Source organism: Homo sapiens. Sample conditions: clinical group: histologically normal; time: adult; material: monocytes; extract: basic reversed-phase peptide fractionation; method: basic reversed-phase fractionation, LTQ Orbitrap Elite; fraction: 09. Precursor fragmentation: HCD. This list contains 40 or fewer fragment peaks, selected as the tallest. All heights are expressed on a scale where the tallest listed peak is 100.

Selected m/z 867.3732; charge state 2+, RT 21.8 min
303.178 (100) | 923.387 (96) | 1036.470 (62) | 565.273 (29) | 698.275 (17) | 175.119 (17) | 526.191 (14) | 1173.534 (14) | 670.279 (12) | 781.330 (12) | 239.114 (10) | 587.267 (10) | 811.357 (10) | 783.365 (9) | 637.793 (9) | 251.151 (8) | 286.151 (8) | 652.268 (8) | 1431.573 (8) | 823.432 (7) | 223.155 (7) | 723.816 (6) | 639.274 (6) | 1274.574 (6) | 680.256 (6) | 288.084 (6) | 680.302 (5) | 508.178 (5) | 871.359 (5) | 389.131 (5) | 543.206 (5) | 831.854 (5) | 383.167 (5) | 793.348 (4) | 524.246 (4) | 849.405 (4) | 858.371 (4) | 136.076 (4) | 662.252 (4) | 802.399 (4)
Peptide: ATN[Deamidated]GDTHLGGEDFDQR
Est. probability: 99%
Also possible: none close
Mods: deamidation on N3 | Elemental formula: C70H104N22O30 | Calculated mass: 1732.7289 Da | Precursor error: +1.7 ppm | Explained intensity: 86% | Backbone bonds with an ion: 11 of 15 | Taxon: Homo sapiens | Order not fixed by the main ion series: G4-D5, G9-E11, F13-D14
Assignments: 175.119 (y1) | 223.155 (internal-HL-CO) | 239.114 (internal-TH) | 251.151 (internal-HL) | 286.151 (y2-NH3) | 288.084 (internal-N[Deamidated]GD) | 303.178 (y2) | 389.131 (internal-TN[Deamidated]GD) | 543.206 (b6-H2O) | 565.273 (y4) | 587.267 (y10++) | 637.793 (y11++) | 670.279 (a7) | 680.302 (y5) | 698.275 (b7) | 723.816 (y13++) | 781.330 (y14++) | 783.365 (a8) | 793.348 (b8-H2O) | 811.357 (b8) | 831.854 (y15++) | 858.371 (p-H2O++) | 923.387 (y8) | 1036.470 (y9) | 1173.534 (y10) | 1274.574 (y11) | 1431.573 (b14)